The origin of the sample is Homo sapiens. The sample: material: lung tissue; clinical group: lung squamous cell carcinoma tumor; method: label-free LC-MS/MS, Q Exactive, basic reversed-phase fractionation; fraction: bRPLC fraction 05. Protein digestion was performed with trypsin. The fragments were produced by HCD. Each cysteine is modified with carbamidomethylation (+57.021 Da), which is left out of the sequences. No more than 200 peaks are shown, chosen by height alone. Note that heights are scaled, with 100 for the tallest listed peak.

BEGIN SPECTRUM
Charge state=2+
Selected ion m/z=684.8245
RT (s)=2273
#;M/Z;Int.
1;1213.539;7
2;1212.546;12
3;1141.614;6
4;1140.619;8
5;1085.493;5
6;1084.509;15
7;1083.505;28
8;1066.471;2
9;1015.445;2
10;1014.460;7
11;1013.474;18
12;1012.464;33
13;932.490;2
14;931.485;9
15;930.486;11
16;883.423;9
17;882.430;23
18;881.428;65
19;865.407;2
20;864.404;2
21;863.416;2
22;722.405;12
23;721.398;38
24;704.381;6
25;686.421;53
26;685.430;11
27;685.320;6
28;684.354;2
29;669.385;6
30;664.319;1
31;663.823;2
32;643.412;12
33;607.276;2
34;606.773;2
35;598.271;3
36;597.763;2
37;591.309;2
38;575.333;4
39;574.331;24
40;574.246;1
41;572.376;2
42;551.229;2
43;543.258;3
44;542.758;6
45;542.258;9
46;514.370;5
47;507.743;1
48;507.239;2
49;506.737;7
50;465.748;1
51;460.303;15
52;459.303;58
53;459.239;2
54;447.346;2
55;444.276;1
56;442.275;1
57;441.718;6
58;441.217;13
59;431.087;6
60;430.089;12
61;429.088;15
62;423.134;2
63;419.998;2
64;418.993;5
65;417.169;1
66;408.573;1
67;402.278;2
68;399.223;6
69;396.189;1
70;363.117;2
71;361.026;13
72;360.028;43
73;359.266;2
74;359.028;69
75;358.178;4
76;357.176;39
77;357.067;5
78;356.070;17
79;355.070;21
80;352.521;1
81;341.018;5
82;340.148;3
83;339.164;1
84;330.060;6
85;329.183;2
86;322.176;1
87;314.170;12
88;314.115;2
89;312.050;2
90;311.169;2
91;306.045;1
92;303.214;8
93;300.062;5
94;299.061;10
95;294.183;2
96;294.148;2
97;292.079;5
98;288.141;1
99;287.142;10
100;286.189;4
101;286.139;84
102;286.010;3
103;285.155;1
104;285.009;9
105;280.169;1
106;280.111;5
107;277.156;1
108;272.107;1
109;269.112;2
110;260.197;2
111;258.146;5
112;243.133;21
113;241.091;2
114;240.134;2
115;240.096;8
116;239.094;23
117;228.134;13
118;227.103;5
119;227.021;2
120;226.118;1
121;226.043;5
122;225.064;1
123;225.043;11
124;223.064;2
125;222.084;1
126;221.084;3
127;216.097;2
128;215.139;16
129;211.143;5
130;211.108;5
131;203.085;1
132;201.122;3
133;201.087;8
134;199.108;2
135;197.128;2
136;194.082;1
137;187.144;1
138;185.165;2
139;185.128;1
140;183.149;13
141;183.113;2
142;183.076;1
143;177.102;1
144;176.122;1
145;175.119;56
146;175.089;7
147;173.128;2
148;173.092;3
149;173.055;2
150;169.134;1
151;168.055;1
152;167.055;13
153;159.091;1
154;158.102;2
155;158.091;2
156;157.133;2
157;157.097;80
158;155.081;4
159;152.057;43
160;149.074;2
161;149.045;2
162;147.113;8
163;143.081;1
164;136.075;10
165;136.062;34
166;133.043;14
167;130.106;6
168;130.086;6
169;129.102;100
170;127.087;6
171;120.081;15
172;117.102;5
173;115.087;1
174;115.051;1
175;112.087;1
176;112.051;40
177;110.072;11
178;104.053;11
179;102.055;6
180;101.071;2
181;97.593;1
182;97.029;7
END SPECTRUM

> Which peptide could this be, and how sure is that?
(+43.01)-LEAMCFDGVKR
Confidence: secure, 99%

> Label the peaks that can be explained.
m/z 129.102: a1
m/z 286.139: b2
m/z 157.097: b1
m/z 881.428: y7
m/z 459.303: y4
m/z 175.119: y1
m/z 357.176: b3
m/z 721.398: y6
m/z 1012.464: y8
m/z 1083.505: y9
m/z 574.331: y5
m/z 882.430: y7 M+1
m/z 1013.474: y8 M+1
m/z 120.081: immonium F
m/z 460.303: y4 M+1
m/z 1084.509: y9 M+1
m/z 133.043: immonium C(cam)
m/z 441.217: y7++
m/z 1212.546: y10
m/z 722.405: y6 M+1
m/z 104.053: immonium M
m/z 287.142: b2 M+1
m/z 542.258: y9++
m/z 303.214: y2
m/z 201.087: internal EA
m/z 1213.539: y10 M+1
m/z 175.089: internal AM-CO
m/z 506.737: y8++
m/z 102.055: immonium E
m/z 130.106: a1 M+1
m/z 542.758: y9++ M+1
m/z 441.718: y7++ M+1
m/z 292.079: internal MC
m/z 258.146: a2
m/z 575.333: y5 M+1
m/z 358.178: b3 M+1
m/z 286.189: y2-NH3
m/z 173.092: internal EA-CO
m/z 543.258: y9++ M+2
m/z 507.239: y8++ M+1
m/z 173.055: internal DG
m/z 864.404: y7-NH3
m/z 158.091: y1-NH3
m/z 423.134: internal CFD
m/z 158.102: b1 M+1
m/z 607.276: y10++ M+1
m/z 402.278: y3
m/z 363.117: internal AMC
m/z 606.773: y10++
m/z 329.183: a3
m/z 1066.471: y9-NH3
m/z 863.416: y7-H2O
m/z 597.763: b10++
m/z 865.407: y7-NH3 M+1
m/z 183.076: internal EA-H2O
m/z 507.743: y8++ M+2
m/z 339.164: b3-H2O
m/z 112.087: immonium R-NH3
m/z 442.275: y4-NH3
m/z 176.122: y1 M+1
m/z 203.085: internal AM

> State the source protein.
Eukaryotic translation initiation factor 1A, X-chromosomal (EIF1AX, P47813), residues 47 to 57.

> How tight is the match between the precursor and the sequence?
The m/z calculates to 684.8236, so the error is +1.4 ppm.

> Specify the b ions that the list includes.
b1, b2, b3 and b10.

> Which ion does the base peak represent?
That peak, m/z 129.102, is a1: the first residue (L), charge 1+, minus CO.